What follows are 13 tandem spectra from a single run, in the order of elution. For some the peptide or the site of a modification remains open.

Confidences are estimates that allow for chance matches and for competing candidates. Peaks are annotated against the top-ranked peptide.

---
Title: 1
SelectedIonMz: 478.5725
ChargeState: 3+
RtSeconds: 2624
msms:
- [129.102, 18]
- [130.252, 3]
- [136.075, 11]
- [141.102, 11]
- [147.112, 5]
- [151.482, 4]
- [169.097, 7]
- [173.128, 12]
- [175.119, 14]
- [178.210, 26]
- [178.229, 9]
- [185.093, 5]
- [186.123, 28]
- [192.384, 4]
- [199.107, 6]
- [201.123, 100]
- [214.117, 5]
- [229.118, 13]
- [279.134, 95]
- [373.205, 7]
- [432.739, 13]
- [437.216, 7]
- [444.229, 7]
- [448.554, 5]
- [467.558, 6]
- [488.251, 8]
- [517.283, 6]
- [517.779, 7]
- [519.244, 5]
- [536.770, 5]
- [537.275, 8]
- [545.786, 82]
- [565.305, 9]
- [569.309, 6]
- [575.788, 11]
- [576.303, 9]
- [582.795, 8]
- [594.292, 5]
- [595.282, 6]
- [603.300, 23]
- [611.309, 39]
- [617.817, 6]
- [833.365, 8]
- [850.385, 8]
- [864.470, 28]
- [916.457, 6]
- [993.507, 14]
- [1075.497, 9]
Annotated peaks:
y1	175.119
y3	437.216
y4	565.305
y6	864.470
y6²⁺	432.739
y7	993.507
y8²⁺	545.786
y9²⁺	603.300
b2	229.118
y7-H2O²⁺	488.251
y8-NH3²⁺	537.275
y9-H2O²⁺	594.292
a2	201.123
Best candidate: DIDPEGK(gg)KFDR (prob. 95%) or DIDPEGKK(gg)FDR (prob. 5%)
Localization is not certain.
Backbone bonds with an ion: 7 of 10; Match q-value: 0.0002

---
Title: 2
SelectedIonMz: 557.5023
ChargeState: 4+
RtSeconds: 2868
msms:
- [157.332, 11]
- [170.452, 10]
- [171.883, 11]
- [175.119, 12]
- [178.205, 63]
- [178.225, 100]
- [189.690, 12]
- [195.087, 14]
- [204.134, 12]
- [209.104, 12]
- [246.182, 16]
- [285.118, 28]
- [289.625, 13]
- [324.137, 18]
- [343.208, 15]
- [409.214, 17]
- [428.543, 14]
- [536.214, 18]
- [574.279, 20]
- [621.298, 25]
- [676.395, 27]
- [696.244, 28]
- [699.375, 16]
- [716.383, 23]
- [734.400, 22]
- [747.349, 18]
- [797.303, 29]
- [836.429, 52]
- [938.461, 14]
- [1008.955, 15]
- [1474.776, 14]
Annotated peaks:
y2	204.134
y5	536.214
y6	696.244
y12²⁺	747.349
b2	209.104
b5	574.279
Best candidate: AHHEVC(cam)PK(gg)FPLTC(cam)DGC(cam)GK (prob. 90%)
Backbone bonds with an ion: 6 of 17; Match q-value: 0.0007

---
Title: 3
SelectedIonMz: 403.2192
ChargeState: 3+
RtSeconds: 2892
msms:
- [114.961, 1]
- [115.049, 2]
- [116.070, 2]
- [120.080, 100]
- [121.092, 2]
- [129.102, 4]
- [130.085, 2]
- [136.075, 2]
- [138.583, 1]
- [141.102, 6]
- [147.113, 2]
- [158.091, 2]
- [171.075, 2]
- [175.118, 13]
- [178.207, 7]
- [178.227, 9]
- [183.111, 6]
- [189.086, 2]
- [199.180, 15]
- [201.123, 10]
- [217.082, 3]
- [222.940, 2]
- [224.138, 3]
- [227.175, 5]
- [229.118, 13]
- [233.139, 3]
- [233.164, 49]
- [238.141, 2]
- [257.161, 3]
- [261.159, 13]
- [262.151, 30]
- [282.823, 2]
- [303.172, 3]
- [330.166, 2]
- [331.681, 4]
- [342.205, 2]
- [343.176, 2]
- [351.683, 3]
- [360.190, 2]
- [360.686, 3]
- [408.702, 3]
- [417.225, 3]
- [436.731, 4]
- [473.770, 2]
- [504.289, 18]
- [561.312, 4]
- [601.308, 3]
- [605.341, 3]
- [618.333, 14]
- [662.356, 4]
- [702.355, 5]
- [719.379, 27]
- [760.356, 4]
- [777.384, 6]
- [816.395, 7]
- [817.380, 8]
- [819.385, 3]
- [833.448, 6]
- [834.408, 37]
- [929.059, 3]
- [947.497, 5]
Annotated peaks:
y1	175.118
y2	262.151
y3	504.289
y4	618.333
y5	719.379
y5²⁺	360.190
y6	834.408
y7	947.497
b2	261.159
y1-NH3	158.091
y4-NH3	601.308
y5-NH3	702.355
y5-NH3²⁺	351.683
y6-H2O	816.395
y6-NH3	817.380
y6-H2O²⁺	408.702
a2	233.164
internal DT-CO	189.086
internal LL-CO	199.180
internal LD-CO	201.123
internal DT	217.082
internal LL	227.175
internal LD	229.118
internal LDT	330.166
internal LLD	342.205
imm F	120.080
Best candidate: FLLDTNK(gg)SR (prob. 99%)
Backbone bonds with an ion: 7 of 8; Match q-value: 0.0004

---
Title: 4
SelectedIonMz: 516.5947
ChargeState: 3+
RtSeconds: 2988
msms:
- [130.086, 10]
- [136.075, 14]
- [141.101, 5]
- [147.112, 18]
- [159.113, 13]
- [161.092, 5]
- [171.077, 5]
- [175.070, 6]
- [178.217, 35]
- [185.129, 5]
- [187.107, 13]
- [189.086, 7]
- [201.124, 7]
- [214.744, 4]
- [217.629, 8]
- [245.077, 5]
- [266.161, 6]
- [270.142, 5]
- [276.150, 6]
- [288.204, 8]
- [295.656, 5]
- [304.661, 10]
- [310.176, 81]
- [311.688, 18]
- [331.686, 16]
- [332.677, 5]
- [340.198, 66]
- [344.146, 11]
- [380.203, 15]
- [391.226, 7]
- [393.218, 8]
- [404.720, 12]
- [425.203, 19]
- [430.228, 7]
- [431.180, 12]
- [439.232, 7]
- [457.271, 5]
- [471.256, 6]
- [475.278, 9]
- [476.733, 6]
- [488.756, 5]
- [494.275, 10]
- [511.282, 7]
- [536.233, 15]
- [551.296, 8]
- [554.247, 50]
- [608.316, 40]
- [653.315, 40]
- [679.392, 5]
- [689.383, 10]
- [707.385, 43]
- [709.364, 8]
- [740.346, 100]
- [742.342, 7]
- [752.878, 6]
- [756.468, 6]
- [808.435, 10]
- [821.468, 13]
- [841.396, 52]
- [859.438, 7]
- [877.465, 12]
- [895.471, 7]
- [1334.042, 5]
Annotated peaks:
y1	147.112
y2	310.176
y3	425.203
y4	554.247
y5	653.315
y6	740.346
y7	841.396
b2	380.203
b4	608.316
b4²⁺	304.661
b5	707.385
b6	808.435
b6²⁺	404.720
b7	895.471
y1-NH3	130.086
y4-H2O	536.233
b3-H2O	475.278
b4-H2O²⁺	295.656
b7-H2O²⁺	439.232
a5	679.392
internal SV-CO	159.113
internal TS-CO	161.092
internal TS-H2O	171.077
internal SV	187.107
internal TS	189.086
internal VT	201.124
internal ED	245.077
internal VED	344.146
internal SVED	431.180
internal K(gg)LD	471.256
imm Y	136.075
Best candidate: HK(gg)LDVTSVEDYK (prob. 99%)
Backbone bonds with an ion: 9 of 11; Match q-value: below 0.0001

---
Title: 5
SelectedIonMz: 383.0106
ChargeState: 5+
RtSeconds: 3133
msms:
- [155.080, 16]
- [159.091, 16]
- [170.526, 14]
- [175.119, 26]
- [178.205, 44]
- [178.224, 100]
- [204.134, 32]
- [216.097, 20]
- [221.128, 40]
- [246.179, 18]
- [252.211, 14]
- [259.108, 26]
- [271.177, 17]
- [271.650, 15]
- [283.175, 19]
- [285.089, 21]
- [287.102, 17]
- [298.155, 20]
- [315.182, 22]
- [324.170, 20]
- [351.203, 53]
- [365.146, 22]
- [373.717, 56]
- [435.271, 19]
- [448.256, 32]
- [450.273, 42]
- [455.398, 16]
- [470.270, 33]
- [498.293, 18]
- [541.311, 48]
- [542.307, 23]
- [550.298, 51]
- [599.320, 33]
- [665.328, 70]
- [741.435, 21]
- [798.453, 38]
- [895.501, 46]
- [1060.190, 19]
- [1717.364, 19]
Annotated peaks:
y2	246.179
y4	470.270
y5	541.311
y7	741.435
y8	798.453
y9	895.501
y9²⁺	448.256
b2	216.097
internal SHV	324.170
imm W	159.091
Best candidate: NTFPKWK(gg)PGSLASHVK (prob. 50%) or NTFPK(gg)WKPGSLASHVK (prob. 40%)
Localization is not certain.

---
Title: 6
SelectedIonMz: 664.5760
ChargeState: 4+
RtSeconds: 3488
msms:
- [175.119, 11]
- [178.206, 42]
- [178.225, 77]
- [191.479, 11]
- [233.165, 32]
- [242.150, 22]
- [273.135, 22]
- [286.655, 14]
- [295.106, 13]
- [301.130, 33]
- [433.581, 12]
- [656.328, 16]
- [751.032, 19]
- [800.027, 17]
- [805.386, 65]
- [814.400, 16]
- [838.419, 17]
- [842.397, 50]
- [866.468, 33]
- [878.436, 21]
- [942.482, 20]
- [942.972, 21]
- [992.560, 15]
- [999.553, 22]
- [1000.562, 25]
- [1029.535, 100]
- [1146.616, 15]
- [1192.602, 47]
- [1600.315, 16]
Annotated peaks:
y1	175.119
y12²⁺	814.400
y17³⁺	751.032
y18³⁺	805.386
b2	242.150
b13²⁺	878.436
y9-NH3²⁺	656.328
Best candidate: LQYTEHQQLEGWK(gg)WNRPGDR (prob. 90%)
Backbone bonds with an ion: 5 of 19; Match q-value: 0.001

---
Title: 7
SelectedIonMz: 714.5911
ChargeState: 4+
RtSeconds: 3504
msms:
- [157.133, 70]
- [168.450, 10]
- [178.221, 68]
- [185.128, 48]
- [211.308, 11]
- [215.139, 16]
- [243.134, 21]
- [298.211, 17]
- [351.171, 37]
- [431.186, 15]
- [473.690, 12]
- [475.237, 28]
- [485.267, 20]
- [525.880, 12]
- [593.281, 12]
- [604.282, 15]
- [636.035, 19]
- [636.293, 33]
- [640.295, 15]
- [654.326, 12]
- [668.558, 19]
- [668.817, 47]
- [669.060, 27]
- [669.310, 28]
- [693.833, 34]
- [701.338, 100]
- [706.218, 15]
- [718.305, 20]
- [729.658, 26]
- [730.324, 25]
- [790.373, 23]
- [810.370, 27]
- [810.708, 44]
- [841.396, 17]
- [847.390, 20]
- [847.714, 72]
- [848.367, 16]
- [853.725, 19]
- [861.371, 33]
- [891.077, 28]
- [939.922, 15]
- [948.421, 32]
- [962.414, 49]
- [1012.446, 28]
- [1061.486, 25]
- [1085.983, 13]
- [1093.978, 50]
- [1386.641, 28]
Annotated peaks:
y3	475.237
y4	604.282
y5	701.338
y5²⁺	351.171
y6	861.371
y6²⁺	431.186
y7	962.414
y8	1061.486
y11	1386.641
y11²⁺	693.833
y15²⁺	948.421
y16²⁺	1012.446
y17²⁺	1093.978
y17³⁺	729.658
y18³⁺	810.370
y20³⁺	891.077
y20⁴⁺	668.558
b2	185.128
b3	298.211
b13²⁺	841.396
y10-H2O²⁺	636.293
a2	157.133
internal IE-CO	215.139
internal IE	243.134
y18³⁺ M+1	810.708
Best candidate: AIIEK(gg)YQQEDHPDIVTC(cam)PEHYR (prob. 99%)
Backbone bonds with an ion: 14 of 21; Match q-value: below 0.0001

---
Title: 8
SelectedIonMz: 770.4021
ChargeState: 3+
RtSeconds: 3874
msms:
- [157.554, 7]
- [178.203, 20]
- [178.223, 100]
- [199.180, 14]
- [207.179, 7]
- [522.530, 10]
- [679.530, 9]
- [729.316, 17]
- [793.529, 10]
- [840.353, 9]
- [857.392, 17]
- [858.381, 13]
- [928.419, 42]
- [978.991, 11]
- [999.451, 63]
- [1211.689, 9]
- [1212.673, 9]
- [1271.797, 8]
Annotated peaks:
y5	729.316
y6	857.392
y7	928.419
y8	999.451
b6	793.529
b10	1211.689
y6-NH3	840.353
a2	199.180
Best candidate: LIKPK(gg)VMEGTVAAQDEFYR (prob. 50%) or LIK(gg)PKVMEGTVAAQDEFYR (prob. 40%)
Localization is not certain.

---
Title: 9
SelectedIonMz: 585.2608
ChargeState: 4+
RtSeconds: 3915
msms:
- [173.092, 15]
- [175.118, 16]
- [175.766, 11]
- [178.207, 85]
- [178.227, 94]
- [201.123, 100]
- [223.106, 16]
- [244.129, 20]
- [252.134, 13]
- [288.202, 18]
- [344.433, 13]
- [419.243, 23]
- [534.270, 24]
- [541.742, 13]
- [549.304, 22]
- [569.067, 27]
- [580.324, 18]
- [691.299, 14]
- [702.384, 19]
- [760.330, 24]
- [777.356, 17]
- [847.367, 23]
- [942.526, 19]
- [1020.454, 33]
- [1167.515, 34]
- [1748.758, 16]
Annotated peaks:
y1	175.118
y2	288.202
y3	419.243
y4	534.270
y6	777.356
y6-NH3	760.330
y7-NH3	847.367
Best candidate: (pyro)-QYK(gg)EAIHDMNFSNEDMIR (prob. 90%)
Backbone bonds with an ion: 5 of 17; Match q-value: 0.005

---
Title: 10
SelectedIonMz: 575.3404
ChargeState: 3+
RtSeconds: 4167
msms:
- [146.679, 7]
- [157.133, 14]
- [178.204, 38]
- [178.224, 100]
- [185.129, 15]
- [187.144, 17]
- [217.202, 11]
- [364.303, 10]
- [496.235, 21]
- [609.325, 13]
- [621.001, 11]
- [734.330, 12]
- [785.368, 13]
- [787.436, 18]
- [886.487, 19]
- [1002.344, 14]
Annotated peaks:
y8	787.436
y9	886.487
b2	185.129
a2	157.133
Best candidate: IALALNK(gg)VDGANVALK (prob. 60%)

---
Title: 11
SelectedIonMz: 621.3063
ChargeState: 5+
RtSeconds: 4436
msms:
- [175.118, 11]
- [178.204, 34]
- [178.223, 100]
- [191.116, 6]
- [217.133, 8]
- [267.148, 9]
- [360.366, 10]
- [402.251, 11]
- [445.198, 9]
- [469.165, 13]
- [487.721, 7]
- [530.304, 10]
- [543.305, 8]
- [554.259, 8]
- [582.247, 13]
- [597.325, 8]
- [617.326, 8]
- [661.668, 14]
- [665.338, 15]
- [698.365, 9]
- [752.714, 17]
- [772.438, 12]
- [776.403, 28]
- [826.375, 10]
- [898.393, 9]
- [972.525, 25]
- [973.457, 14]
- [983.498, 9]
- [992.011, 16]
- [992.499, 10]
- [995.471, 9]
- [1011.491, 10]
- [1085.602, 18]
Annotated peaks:
y1	175.118
y3	402.251
y4	530.304
y5	772.438
y7	972.525
y8	1085.602
y8²⁺	543.305
y16²⁺	992.011
y16³⁺	661.668
b4	469.165
b5	582.247
b7	826.375
y16-NH3²⁺	983.498
Best candidate: NC(cam)GHIPFFFPTQGHDYVLAEK(gg)QVQR (prob. 90%)
Backbone bonds with an ion: 10 of 24; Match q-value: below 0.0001

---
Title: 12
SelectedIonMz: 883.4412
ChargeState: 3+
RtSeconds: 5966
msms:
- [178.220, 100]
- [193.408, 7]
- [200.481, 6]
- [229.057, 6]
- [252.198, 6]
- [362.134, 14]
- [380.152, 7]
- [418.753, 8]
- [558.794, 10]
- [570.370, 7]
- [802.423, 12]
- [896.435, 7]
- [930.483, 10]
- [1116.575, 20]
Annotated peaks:
y7	802.423
y8	930.483
y9	1116.575
y9²⁺	558.794
b3	380.152
b3-H2O	362.134
Best candidate: DTYLQQK(gg)WQQVWQEINVEAK (prob. 60%)

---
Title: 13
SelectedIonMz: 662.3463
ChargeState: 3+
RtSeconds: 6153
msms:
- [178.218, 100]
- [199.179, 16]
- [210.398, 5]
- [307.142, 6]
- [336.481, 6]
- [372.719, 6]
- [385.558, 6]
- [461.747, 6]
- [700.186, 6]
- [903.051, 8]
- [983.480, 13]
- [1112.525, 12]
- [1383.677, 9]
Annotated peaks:
y2	307.142
y7	983.480
y8	1112.525
y11	1383.677
a2	199.179
Best candidate: IIDFLSALEGFK(gg)VMC(cam)K (prob. 90%)
Backbone bonds with an ion: 4 of 15; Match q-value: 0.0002

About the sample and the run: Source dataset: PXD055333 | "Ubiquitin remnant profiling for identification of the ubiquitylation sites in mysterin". Sample from Homo sapiens. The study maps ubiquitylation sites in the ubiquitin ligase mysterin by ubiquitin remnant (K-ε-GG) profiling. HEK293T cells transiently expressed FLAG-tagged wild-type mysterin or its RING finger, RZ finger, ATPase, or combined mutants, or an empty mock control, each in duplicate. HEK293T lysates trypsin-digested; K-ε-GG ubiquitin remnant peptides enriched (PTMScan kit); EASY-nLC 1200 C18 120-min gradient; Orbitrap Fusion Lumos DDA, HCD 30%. Recorded for this sample: strain: HEK293T; material: cells; genotype: mysterin RZ finger mutant (H4509A) overexpression; extract: K-ε-GG ubiquitin remnant peptide enrichment. For digestion, trypsin was used. Run on Orbitrap Fusion Lumos, fragmented with HCD.